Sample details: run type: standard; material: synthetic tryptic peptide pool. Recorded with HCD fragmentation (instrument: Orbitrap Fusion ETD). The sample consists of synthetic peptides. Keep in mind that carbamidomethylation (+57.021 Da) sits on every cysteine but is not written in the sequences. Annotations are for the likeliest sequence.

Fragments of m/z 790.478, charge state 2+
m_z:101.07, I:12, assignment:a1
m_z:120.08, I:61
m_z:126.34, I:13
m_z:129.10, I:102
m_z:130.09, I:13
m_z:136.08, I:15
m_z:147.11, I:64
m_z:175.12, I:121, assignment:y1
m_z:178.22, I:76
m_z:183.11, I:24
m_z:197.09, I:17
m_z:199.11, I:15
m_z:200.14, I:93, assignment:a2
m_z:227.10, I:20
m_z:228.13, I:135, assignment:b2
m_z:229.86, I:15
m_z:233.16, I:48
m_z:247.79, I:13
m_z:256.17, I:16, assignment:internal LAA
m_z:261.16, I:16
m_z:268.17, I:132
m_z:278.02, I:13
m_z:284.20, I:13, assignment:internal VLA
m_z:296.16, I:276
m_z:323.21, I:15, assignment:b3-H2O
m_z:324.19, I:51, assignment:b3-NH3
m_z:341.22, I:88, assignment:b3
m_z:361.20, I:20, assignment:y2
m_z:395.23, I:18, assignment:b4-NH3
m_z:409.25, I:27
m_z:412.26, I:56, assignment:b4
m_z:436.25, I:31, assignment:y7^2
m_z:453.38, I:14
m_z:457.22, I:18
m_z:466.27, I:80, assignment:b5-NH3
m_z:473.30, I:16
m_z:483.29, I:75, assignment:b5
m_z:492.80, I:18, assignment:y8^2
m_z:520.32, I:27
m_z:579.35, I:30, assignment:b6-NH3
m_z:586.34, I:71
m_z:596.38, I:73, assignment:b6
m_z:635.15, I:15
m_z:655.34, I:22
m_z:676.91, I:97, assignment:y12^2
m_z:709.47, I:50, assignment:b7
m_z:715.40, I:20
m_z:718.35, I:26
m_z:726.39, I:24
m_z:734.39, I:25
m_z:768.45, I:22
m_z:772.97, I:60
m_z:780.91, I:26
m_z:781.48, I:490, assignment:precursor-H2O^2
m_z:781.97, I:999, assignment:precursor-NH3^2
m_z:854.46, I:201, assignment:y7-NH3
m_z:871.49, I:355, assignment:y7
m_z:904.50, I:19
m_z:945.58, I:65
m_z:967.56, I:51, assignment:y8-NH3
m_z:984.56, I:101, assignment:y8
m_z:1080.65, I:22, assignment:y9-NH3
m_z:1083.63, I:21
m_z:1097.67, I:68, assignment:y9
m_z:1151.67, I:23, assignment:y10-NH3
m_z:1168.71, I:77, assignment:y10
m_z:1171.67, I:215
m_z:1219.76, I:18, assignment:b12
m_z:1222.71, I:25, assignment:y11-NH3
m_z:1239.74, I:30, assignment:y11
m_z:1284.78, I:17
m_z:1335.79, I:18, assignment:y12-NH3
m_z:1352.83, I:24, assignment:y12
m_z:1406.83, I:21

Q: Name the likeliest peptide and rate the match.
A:
#1 QVLAALLPVTGRWR: 99%

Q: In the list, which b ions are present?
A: b2, b3, b4, b5, b6, b7 and b12.

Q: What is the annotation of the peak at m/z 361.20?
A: The peak at m/z 361.20 is y2: the last 2 residues (WR), charge 1+.

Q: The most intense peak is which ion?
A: At m/z 781.97: precursor-NH3^2, corresponding to the whole peptide after loss of ammonia.